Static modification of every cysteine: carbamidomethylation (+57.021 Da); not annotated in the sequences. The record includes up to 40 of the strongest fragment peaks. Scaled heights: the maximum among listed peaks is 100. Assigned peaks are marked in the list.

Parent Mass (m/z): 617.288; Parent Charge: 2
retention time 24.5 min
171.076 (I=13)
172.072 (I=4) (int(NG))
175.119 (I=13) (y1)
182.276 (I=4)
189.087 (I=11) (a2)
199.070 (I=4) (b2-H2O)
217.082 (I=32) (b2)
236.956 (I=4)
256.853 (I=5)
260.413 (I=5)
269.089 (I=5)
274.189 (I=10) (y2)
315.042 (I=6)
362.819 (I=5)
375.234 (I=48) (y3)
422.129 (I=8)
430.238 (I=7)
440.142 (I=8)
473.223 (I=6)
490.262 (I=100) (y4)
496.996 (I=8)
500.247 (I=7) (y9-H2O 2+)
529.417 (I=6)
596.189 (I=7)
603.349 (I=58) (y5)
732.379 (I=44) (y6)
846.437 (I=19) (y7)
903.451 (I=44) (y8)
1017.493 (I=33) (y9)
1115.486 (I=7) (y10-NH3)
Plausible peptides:
* TDNGNELN(deam)TVR [firm]
Modifications: deamidation on N8
Chemical formula: C48H80N16O22
Protein's organism: Homo sapiens
Observed mass: 1232.561 Da
Order not shown by the fragments: T1-D2

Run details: The analysed material came from Homo sapiens. Digested with trypsin. How were the ions fragmented? By HCD.